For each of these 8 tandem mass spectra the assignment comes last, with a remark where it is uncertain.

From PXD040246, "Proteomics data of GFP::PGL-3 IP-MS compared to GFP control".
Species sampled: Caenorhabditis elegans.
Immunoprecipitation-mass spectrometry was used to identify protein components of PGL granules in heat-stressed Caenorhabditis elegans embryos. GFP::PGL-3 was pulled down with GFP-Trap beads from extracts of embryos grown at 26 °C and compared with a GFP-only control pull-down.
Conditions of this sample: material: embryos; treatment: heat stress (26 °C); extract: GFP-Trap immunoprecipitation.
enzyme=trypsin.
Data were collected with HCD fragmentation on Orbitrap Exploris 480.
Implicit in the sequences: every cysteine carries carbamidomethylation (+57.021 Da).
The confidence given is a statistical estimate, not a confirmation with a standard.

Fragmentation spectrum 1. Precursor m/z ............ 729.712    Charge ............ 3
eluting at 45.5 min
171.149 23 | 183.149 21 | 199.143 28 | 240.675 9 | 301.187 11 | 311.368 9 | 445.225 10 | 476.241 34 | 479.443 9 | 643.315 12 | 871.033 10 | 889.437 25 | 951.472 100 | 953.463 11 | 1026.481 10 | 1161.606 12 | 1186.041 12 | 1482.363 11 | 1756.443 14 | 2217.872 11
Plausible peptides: not identified
Neutral mass: 2186.114 Da

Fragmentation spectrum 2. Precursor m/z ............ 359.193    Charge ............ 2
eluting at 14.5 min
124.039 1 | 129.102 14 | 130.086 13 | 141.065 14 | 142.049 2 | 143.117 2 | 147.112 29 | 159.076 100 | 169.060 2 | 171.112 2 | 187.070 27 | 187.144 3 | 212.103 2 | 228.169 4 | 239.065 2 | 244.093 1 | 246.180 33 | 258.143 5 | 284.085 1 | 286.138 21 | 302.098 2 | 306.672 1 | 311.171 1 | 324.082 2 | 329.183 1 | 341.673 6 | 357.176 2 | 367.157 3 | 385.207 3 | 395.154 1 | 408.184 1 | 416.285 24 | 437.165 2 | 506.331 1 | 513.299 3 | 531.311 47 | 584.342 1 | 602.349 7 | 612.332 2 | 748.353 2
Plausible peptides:
1. DADGIVK	85%
2. something unlisted	15%
Modifications: none
Backbone bonds with an ion: 5 of 6
Organism: Caenorhabditis elegans
Neutral mass: 716.371 Da
Assigned peaks: y1 = 147.112; y2 = 246.180; y4 = 416.285; y5 = 531.311; y6 = 602.349; b2 = 187.070; b3 = 302.098; y1-H2O = 129.102; y1-NH3 = 130.086; y2-H2O = 228.169; y5-H2O = 513.299; y6-H2O = 584.342; b2-H2O = 169.060; b3-H2O = 284.085; a2 = 159.076; GI-CO internal = 143.117; GI internal = 171.112; ADG internal = 244.093; DGI internal = 286.138; ADGI internal = 357.176; DGIV internal = 385.207

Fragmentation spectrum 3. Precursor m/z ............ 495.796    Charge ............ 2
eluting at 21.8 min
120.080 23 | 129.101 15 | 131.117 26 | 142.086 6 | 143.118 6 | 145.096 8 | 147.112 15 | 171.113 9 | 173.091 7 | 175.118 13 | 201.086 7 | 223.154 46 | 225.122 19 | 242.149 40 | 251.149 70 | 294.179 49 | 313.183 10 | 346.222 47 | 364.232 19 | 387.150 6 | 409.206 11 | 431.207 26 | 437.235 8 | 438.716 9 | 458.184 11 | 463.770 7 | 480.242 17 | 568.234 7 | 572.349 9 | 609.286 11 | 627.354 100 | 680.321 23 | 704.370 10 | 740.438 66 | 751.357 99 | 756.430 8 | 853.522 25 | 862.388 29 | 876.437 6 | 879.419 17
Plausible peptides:
1. HLLPGGVAAR	85%
2. something unlisted	15%
Modifications: none
Backbone bonds with an ion: 4 of 9
Organism: Caenorhabditis elegans
Neutral mass: 989.577 Da
Assigned peaks: y1 = 175.118; y7 = 627.354; y8 = 740.438; y9 = 853.522; b2 = 251.149; b3 = 364.232; b3-H2O = 346.222; a2 = 223.154; VA-CO internal = 143.118; VA internal = 171.113; VAA internal = 242.149

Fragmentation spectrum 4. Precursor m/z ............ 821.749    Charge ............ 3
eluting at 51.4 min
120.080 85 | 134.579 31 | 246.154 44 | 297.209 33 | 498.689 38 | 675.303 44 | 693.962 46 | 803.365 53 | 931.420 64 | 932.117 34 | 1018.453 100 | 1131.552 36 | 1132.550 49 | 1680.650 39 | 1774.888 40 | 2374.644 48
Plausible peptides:
1. NGKPTSPVGFVTFLSQQDAQDAR	90%
Modifications: none
Backbone bonds with an ion: 6 of 22
Organism: Caenorhabditis elegans
Neutral mass: 2462.225 Da
Assigned peaks: y2 = 246.154; y6 = 675.303; y7 = 803.365; y8 = 931.420; y9 = 1018.453; y10 = 1131.552; imm(F) = 120.080; y10 M+1 = 1132.550

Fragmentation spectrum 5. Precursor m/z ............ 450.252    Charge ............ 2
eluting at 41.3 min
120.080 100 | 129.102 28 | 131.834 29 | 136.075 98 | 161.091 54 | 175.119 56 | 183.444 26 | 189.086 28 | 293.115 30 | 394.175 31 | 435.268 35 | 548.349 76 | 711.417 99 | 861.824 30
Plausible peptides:
1. STYILFR	85%
2. something unlisted	15%
Modifications: none
Backbone bonds with an ion: 4 of 6
Organism: Caenorhabditis elegans
Neutral mass: 898.489 Da
Assigned peaks: y1 = 175.119; y3 = 435.268; y4 = 548.349; y5 = 711.417; b2 = 189.086; a2 = 161.091; imm(F) = 120.080; imm(Y) = 136.075

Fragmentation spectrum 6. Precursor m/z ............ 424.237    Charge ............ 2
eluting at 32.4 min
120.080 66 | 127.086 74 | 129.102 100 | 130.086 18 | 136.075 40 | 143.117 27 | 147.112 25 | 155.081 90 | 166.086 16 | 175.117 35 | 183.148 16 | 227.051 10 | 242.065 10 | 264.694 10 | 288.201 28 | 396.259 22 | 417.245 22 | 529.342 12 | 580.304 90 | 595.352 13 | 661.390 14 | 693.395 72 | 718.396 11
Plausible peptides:
1. GPLYELR	90%
Modifications: none
Backbone bonds with an ion: 5 of 6
Organism: Caenorhabditis elegans
Neutral mass: 846.459 Da
Assigned peaks: y1 = 175.117; y2 = 288.201; y3 = 417.245; y4 = 580.304; y5 = 693.395; b2 = 155.081; a2 = 127.086; imm(Y) = 136.075

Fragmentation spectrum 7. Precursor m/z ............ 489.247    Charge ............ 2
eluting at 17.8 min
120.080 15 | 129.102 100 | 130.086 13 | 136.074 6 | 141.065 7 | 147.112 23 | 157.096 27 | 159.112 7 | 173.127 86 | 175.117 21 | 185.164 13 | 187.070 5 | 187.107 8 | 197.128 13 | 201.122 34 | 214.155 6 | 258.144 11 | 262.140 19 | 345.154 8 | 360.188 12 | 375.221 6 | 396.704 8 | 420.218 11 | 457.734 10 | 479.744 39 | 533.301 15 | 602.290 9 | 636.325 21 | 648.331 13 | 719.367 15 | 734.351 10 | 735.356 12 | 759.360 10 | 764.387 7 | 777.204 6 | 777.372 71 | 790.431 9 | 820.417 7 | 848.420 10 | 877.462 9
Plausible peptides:
1. TVEDLASSR	90%
Modifications: none
Backbone bonds with an ion: 5 of 8
Organism: Caenorhabditis elegans
Neutral mass: 976.479 Da
Assigned peaks: y1 = 175.117; y4 = 420.218; y5 = 533.301; y6 = 648.331; y7 = 777.372; b2 = 201.122; y7-H2O = 759.360; a2 = 173.127

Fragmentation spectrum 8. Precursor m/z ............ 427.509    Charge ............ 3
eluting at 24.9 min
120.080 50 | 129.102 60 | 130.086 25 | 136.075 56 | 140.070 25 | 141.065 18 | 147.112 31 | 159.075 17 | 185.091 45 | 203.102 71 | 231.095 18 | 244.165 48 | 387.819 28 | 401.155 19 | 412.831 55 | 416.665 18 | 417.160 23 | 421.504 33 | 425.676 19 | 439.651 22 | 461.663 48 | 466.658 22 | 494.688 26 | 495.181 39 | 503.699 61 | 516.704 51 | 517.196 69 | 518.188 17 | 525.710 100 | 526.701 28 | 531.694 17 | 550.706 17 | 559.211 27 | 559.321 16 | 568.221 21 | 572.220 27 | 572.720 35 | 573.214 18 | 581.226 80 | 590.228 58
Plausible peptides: none found
Neutral mass: 1279.505 Da